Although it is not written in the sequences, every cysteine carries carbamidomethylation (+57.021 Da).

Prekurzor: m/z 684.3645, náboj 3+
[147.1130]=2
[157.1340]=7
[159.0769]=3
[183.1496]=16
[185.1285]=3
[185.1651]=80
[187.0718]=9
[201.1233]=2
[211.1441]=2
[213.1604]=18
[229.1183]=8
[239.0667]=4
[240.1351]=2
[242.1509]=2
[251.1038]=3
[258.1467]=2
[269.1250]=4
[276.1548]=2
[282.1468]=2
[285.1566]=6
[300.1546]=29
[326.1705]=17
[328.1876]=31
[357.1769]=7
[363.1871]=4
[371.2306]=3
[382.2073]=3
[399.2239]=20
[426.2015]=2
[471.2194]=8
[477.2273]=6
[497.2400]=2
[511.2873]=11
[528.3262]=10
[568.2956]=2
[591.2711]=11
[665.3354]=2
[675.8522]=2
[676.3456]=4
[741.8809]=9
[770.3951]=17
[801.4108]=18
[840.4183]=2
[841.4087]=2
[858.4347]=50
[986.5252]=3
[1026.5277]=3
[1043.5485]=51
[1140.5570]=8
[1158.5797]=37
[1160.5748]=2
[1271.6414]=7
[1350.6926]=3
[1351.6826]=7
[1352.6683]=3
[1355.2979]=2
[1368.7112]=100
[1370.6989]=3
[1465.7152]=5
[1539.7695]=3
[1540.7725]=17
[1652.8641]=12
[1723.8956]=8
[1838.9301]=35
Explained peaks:
| m/z | ion |
|---|---|
| 147.1130 | y1 |
| 157.1340 | int(AL-CO) |
| 159.0769 | int(DA-CO) |
| 183.1496 | int(PI-CO) |
| 185.1285 | int(AL) |
| 185.1651 | a2 |
| 187.0718 | int(DA) |
| 201.1233 | int(ID-CO) |
| 211.1441 | int(PI) |
| 213.1604 | b2 |
| 229.1183 | int(ID) |
| 242.1509 | int(ALG) |
| 258.1467 | y2-H2O |
| 269.1250 | int(GNP) |
| 276.1548 | y2 |
| 285.1566 | int(LGN) |
| 300.1546 | int(IDA) |
| 326.1705 | int(PID) |
| 328.1876 | b3 |
| 357.1769 | int(DALG) |
| 363.1871 | y3 |
| 371.2306 | a4 |
| 382.2073 | int(LGNP) |
| 399.2239 | b4 |
| 477.2273 | y4 |
| 511.2873 | int(PIDGK) |
| 591.2711 | y5 |
| 675.8522 | y13-H2O 2+ |
| 676.3456 | y13-NH3 2+ |
| 741.8809 | y14 2+ |
| 770.3951 | y15 2+ |
| 801.4108 | y7 |
| 840.4183 | y8-H2O |
| 841.4087 | y8-NH3 |
| 858.4347 | y8 |
| 986.5252 | y9 |
| 1026.5277 | y10-NH3 |
| 1043.5485 | y10 |
| 1140.5570 | y11-H2O |
| 1158.5797 | y11 |
| 1271.6414 | y12 |
| 1350.6926 | y13-H2O |
| 1351.6826 | y13-NH3 |
| 1368.7112 | y13 |
| 1465.7152 | y14-NH3 |
| 1539.7695 | y15 |
| 1652.8641 | y16 |
| 1723.8956 | y17 |
| 1838.9301 | y18 |
Match: VIDALGNPIDGKGPLNNSEK (confidence 0.99)
Modified residues: none
Chemical formula: C88H147N25O31
Explained intensity: 91%
Neutral mass: 2050.072 Da

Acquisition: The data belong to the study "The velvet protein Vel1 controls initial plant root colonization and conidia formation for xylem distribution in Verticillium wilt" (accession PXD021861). The sample under study is from Verticillium dahliae JR2. Conditions of this sample: strain: JR2; material: mycelium; medium: potato dextrose medium; time: 72 h growth; extract: GFP-Trap affinity pull-down. The proteins were cleaved with trypsin. Measurements were performed with Q Exactive HF as the instrument. Peaks come from MaxQuant's processed lists, in which most multiply charged fragments are given as 1+.